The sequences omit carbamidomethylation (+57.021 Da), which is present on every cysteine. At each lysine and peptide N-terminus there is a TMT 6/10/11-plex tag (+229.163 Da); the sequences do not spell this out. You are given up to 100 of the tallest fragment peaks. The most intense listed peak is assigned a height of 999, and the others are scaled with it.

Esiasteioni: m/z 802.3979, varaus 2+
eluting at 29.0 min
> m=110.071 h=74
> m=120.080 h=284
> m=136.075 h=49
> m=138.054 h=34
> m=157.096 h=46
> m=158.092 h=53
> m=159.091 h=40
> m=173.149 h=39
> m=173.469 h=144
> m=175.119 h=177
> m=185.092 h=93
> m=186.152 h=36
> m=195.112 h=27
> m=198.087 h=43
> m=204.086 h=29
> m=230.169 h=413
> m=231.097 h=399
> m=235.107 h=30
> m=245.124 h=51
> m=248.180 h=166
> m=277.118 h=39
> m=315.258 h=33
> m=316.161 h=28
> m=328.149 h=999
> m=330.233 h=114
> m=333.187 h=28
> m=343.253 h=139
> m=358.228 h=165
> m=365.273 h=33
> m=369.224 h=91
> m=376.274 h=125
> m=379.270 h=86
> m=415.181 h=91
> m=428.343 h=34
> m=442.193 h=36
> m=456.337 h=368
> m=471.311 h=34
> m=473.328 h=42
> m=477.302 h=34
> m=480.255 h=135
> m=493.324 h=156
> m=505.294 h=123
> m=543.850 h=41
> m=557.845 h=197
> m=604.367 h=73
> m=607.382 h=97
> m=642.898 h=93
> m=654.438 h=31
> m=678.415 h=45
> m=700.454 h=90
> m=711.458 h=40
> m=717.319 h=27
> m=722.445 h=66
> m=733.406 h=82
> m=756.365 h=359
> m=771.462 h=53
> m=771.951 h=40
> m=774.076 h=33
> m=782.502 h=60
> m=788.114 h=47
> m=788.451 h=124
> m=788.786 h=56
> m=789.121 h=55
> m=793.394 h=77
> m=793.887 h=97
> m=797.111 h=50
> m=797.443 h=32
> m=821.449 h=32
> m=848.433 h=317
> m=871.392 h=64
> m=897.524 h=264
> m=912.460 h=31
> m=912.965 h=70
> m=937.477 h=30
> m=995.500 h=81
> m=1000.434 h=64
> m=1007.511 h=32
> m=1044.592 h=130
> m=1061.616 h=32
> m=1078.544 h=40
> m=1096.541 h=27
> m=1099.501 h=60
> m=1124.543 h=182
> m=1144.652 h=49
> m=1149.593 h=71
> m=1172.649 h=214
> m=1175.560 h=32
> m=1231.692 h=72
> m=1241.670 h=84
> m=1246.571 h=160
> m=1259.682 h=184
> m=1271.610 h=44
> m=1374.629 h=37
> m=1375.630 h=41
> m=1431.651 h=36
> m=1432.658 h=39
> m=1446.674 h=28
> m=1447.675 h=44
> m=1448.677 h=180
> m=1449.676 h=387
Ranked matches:
  QFVEDFEFASR 99%
Molecular formula: C71[13C]4H107N16[15N]O22
Mass error: -4.3 ppm
Backbone bonds with an ion: 9 of 10
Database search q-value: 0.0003
Source protein: Putative cytochrome P450 protein (CTHT_0012430, G0S158)
Taxon: Chaetomium thermophilum
Measured neutral mass: 1602.781 Da
Stretches of unproven order: A9-S10
Peaks accounted for:
120.08  imm F
158.09  y1-NH3
175.12  y1
230.17  tag ion
245.12  y2-NH3
316.16  y3-NH3
330.23  a1
333.19  y3
358.23  b1
477.30  a2
480.26  y4
505.29  b2
604.37  b3
733.41  b4
756.37  y6
793.39  precursor-H2O^2
793.89  precursor-NH3^2
848.43  b5
871.39  y7
995.50  b6
1000.43  y8
1096.54  a7
1099.50  y9
1124.54  b7
1246.57  y10
1271.61  b8

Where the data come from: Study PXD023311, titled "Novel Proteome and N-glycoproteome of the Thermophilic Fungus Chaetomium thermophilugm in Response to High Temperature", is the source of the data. Biological source: Thermochaetoides thermophila. Conditions of this sample: strain: CGMCC 3.17990; material: mycelium; medium: CCM medium; time: 3 days growth; temperature: 30, 50 and 55 °C mixed in one TMT set; fraction: 11. Proteins were proteolysed with trypsin. Instrument and fragmentation method: Q Exactive Plus, HCD.